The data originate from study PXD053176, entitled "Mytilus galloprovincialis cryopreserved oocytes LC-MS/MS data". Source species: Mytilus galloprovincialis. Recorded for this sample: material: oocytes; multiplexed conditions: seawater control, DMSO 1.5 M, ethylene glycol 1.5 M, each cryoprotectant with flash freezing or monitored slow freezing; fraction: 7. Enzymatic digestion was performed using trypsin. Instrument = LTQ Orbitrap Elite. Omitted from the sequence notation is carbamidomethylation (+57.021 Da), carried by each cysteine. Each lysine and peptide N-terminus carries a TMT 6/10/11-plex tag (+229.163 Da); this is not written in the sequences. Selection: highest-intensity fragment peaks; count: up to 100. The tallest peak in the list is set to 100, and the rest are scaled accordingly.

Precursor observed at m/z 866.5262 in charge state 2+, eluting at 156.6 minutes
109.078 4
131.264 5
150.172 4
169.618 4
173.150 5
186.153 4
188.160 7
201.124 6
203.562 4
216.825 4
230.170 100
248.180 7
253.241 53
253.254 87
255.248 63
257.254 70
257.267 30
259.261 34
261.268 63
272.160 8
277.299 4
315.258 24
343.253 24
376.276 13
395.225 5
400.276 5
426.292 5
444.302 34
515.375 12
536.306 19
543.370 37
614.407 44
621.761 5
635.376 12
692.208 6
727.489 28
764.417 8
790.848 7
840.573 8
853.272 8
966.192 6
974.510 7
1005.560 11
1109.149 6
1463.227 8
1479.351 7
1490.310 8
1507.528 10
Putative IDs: {"LTVALLQEVCK": 0.99}
PTMs: only the fixed ones; Formula: C72[13C]8H140N16[15N]2O21S; Calculated monoisotopic mass: 1731.0370 Da; Explained intensity: 41%; Cleavages seen: 10 of 10; Species: Mytilus galloprovincialis; Order taken from the database: none
Peak identities:
  230.170 whole tag
  614.407 b4+
  543.370 b3+
  444.302 b2+
  727.489 b5+
  343.253 b1+
  315.258 a1+
  536.306 y2+
  376.276 y1+
  515.375 a3+
  635.376 y3+
  1005.560 y6+
  764.417 y4+
  840.573 b6+
  272.160 int TVA
  426.292 b2-H2O+